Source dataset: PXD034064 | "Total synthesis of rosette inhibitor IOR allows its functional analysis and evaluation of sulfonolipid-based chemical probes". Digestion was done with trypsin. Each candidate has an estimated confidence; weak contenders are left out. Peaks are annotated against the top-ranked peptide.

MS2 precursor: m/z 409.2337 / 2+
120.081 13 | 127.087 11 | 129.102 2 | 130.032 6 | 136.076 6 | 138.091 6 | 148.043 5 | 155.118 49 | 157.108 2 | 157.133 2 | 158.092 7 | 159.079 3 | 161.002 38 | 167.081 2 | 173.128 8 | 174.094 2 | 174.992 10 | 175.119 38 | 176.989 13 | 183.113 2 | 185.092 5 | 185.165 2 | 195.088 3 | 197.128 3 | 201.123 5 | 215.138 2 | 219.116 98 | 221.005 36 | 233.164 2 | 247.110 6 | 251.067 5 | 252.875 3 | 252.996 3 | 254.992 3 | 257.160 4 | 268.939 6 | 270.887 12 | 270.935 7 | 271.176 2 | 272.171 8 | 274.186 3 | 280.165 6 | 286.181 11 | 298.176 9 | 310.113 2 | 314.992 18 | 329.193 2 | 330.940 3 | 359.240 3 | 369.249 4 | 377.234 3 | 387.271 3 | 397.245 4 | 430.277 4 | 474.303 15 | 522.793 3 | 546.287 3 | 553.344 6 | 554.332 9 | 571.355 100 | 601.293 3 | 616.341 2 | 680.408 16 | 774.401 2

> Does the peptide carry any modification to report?
Yes. To be listed: oxidation on M1.

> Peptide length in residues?
It has 7 residues.

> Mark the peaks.
175.119 y1 +R, 274.186 y2 +V, 387.271 y3 +L, 474.303 y4 +S, 571.355 y5 +P, 286.181 y5(2+), 247.110 b2 +M[Oxidation]V, 157.108 y1-H2O, 158.092 y1-NH3, 257.160 y2-NH3, 553.344 y5-H2O, 554.332 y5-NH3, 183.113 b2-CH4SO, 280.165 b3-CH4SO, 219.116 a2, 377.234 prec-CH4SO(2+), 167.081 PS-H2O internal, 173.128 SL-CO internal, 185.092 PS internal, 197.128 VP internal, 201.123 SL internal, 298.176 PSL internal, 397.245 VPSL internal

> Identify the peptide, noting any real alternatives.
M[Oxidation]VPSLVR 99%

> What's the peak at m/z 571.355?
The ion y5 accounts for m/z 571.355: the last 5 residues (PSLVR), charge 1+.